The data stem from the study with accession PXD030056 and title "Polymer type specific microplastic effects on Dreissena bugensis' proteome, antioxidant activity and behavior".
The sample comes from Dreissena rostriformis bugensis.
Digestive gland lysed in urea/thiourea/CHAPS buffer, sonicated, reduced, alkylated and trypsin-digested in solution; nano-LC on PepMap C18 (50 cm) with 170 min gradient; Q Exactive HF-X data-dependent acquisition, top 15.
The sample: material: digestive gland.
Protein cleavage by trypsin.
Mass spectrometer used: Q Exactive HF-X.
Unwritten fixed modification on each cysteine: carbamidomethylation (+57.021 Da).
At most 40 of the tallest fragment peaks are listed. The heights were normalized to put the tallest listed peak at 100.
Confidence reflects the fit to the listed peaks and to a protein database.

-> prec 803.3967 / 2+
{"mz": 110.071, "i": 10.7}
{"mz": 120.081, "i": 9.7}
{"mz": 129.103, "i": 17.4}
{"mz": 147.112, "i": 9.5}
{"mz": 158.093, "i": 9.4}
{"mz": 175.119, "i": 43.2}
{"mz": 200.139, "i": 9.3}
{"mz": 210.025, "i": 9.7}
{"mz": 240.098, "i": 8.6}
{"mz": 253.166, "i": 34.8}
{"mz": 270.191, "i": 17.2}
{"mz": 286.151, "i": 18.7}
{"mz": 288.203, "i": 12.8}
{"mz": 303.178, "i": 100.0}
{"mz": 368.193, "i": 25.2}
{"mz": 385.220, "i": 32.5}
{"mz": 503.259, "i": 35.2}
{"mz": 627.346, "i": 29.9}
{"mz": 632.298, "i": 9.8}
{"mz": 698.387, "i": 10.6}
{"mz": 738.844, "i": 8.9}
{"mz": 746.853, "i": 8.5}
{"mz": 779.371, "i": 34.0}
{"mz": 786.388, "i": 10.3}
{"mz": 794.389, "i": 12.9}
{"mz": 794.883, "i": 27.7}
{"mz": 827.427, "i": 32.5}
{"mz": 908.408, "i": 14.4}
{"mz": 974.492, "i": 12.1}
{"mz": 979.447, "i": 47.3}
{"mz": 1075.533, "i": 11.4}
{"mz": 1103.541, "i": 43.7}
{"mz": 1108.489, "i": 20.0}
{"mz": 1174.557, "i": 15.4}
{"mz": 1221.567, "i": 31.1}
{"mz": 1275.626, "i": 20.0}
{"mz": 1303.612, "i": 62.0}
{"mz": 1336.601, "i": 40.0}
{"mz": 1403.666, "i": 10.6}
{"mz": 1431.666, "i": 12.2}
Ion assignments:
175.12  y1 +R
303.18  y2 +Q
503.26  y4 +AE
632.30  y5 +E
779.37  y6 +F
908.41  y7 +E
979.45  y8 +A
1108.49  y9 +E
1221.57  y10 +L
1336.60  y11 +D
746.85  y12++ +R
270.19  b2 +IR
385.22  b3 +D
627.35  b5 +LE
698.39  b6 +A
827.43  b7 +E
974.49  b8 +F
1103.54  b9 +E
1174.56  b10 +A
1303.61  b11 +E
1431.67  b12 +Q
158.09  y1-NH3
286.15  y2-NH3
253.17  b2-NH3
368.19  b3-NH3
1275.63  a11
794.39  precursor-H2O++
794.88  precursor-NH3++
120.08  immonium F
Suggested sequence: IRDLEAEFEAEQR
Est. probability: 0.99
Modifications: none
Chemical formula: C68H108N20O25
Explained intensity: 87%
Backbone bonds with an ion: 12 of 12
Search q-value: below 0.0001
Order not shown by the fragments: none